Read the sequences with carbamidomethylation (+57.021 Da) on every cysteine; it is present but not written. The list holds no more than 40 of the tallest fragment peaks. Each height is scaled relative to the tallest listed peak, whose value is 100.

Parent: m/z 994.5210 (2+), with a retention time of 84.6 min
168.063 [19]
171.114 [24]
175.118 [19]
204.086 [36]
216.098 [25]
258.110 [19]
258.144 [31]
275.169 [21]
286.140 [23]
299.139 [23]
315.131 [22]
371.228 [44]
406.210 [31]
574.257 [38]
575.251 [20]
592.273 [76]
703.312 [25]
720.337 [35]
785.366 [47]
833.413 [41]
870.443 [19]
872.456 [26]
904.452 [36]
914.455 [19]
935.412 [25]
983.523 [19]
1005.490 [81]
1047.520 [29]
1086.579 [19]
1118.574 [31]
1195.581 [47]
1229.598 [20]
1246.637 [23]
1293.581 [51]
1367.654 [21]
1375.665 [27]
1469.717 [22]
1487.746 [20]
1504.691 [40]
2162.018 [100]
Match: LKELEEQITALQGEMQK
Match probability: 99%
Chemical formula: C85H146N22O30S; Mass error: -1.1 ppm; Cleavages seen: 12 of 16
Assigned peaks:
- 275.169: y2
- 406.210: y3
- 592.273: y5
- 720.337: y6
- 833.413: y7
- 904.452: y8
- 1005.490: y9
- 1118.574: y10
- 1246.637: y11
- 1375.665: y12
- 1504.691: y13
- 371.228: b3
- 870.443: b7
- 983.523: b8
- 258.144: y2-17
- 574.257: y5-18
- 575.251: y5-17
- 703.312: y6-17
- 1229.598: y11-17

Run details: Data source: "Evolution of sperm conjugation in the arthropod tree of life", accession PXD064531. Conditions of this sample: organism: Cuerna striata; material: spermatostyles (pooled from several males); extract: SDS-PAGE gel slice, in-gel tryptic digest; fraction: gel slice 2. Cleavage enzyme: trypsin. The instrument in this experiment was Orbitrap Fusion Lumos.